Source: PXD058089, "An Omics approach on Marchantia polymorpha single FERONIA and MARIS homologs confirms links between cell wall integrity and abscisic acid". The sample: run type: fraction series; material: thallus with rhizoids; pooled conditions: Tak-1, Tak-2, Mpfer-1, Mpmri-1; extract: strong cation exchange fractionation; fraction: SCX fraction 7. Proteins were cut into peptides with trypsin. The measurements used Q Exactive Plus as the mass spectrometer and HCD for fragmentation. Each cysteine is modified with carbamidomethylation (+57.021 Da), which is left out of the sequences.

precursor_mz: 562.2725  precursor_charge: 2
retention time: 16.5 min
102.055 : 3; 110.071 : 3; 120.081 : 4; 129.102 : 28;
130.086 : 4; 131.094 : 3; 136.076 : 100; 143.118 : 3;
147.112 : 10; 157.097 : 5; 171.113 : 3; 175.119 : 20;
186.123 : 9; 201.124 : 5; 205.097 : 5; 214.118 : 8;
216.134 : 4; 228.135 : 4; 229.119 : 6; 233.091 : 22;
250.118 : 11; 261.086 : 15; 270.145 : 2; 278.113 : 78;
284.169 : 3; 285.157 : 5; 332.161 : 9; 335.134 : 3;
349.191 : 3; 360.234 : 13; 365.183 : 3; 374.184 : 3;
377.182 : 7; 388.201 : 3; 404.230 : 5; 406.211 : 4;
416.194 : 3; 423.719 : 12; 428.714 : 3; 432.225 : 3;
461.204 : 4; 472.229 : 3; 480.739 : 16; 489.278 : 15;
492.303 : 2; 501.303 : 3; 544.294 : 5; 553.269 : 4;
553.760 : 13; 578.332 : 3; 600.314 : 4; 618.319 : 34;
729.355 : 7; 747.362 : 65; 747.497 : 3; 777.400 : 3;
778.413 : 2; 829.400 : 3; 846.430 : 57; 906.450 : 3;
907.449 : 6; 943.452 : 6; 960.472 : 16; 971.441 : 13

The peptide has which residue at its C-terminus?
Residue: arginine (R).

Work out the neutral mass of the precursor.
1122.530 Da, obtained as 2 × (m/z − 1.00728).

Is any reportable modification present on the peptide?
Negative.

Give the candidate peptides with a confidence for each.
* YNVEEEGKR (0.99)

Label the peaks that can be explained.
102.055 [imm. E]; 136.076 [imm. Y]; 175.119 [y1]; 186.123 [int GK]; 201.124 [int VE-CO]; 214.118 [int NV]; 229.119 [int VE]; 250.118 [a2]; 261.086 [b2-NH3]; 278.113 [b2]; 360.234 [y3]; 365.183 [y6-H2O++]; 374.184 [y6++]; 377.182 [b3]; 423.719 [y7++]; 472.229 [y8-NH3++]; 480.739 [y8++]; 489.278 [y4]; 553.269 [prec-H2O++]; 553.760 [prec-NH3++]; 600.314 [y5-H2O]; 618.319 [y5]; 729.355 [y6-H2O]; 747.362 [y6]; 829.400 [y7-NH3]; 846.430 [y7]; 943.452 [y8-NH3]; 960.472 [y8]

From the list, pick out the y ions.
y1, y3, y4, y5, y6, y7 and y8.

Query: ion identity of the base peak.
At m/z 136.076: imm. Y, corresponding to the immonium ion of tyrosine.